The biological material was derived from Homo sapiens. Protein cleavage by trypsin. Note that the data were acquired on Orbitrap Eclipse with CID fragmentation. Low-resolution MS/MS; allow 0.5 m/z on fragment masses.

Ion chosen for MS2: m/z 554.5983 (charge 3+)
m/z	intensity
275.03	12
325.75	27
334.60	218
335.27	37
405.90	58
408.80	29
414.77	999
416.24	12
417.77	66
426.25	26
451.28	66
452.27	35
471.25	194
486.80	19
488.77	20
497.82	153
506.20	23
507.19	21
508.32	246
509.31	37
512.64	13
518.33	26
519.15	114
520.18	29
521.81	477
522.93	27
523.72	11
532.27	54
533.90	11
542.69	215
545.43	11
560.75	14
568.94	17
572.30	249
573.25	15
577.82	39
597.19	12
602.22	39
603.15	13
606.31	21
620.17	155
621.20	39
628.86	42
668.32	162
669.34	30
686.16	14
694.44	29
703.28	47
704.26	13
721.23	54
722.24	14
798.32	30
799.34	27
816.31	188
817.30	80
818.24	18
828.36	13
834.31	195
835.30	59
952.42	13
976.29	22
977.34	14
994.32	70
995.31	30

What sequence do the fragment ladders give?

Precursor m/z 554.5983 at 3+ works out to 1660.773 Da neutral mass.

y ladder as read from the C-terminus, with water plus a proton (19.018) as the base:
y1 451.28: +432.26 = K(+304.21)
y2 508.32: +57.04 = G
y3 668.32: +160.00 = C(+57.02)
Last y -> MH+ (whole peptide): 993.46 = an unassigned stretch

b series, read from the N-terminus, starting from a proton (1.007):
b? 519.15: +518.14 = an unassigned stretch
b? 620.17: +101.02 = T
b? 721.23: +101.06 = T
b? 834.31: +113.08 = L/I
b? 994.32: +160.01 = C(+57.02)
Interval from the last b ion to the full peptide (MH+ less H2O): 649.45 = an unassigned stretch

Together the steps give <gap 518.14>TTLC(+57.02)C(+57.02)GK(+304.21), with each open stretch written as its mass. Each L may be isoleucine.

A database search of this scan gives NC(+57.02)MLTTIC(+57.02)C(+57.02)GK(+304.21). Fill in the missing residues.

518.14 = NC(+57.02)ML (calculated 518.198)
Total: 1660.773 Da calculated, 1660.773 Da from the precursor.

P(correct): 99%
Peak identities:
y4++	414.77
y6++	521.81
y7++	572.30
y2	508.32
y3++	334.60
b7	834.31
y5++	471.25
b7-H2O	816.31
y3	668.32
b5	620.17
b8++	497.82
b4	519.15
b7-H2O isotope	817.30
b8	994.32
b7++	417.77
y1	451.28
b7 isotope	835.30
b6	721.23
y8++	628.86
b5-H2O	602.22
b9++	577.82
b5 isotope	621.20
y2 isotope	509.31
b8 isotope	995.31
y3 isotope	669.34
y9++	694.44
b4 isotope	520.18
b8-H2O	976.29
b10++	606.31
b6 isotope	722.24